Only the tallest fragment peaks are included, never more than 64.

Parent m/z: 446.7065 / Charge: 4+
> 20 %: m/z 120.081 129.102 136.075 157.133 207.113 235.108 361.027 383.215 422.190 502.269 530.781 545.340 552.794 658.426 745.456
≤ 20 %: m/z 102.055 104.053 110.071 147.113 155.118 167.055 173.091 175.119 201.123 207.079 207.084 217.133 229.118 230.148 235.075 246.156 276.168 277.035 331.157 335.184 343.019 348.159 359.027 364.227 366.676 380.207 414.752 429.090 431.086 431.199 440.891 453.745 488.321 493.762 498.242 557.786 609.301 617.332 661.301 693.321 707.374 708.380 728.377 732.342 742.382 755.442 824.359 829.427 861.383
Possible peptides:
1) TKQYGDMVEAYDHAR	almost certain, 99%
Modified residues: none
Elemental formula: C76H114N22O26S
Intensity explained: 22%
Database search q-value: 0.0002
Source protein: Small ribosomal subunit protein mS23 (RSM25, P40496)
Position in protein: 159-173
Species: Saccharomyces cerevisiae
Observed mass: 1782.797 Da
Residues the ladder does not order: T1-K2, Q3-D6
Annotation: 175.119 = y1 +R; 246.156 = y2 +A; 383.215 = y3 +H; 498.242 = y4 +D; 661.301 = y5 +Y; 331.157 = y5++; 732.342 = y6 +A; 366.676 = y6++; 861.383 = y7 +E; 431.199 = y7++; 230.148 = b2 +TK; 693.321 = b6; 824.359 = b7 +M; 422.190 = y7-H2O++; 102.055 = Imm-E; 104.053 = Imm-M; 110.071 = Imm-H; 136.075 = Imm-Y

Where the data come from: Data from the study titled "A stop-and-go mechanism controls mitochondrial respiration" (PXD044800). Source organism: Saccharomyces cerevisiae. The study asks how assembly of respiratory complex IV and ATP synthase (complex V) is coordinated in yeast mitochondria, identifying the protein Mra1 as a brake on complex IV assembly. Mitochondria from wild-type and knockout yeast were analysed by complexome profiling (blue-native gel slices) and by differential label-free proteomics of triplicate mitochondrial preparations. Recorded for this sample: material: mitochondria. enzyme=trypsin. Instrument = Orbitrap Exploris 480.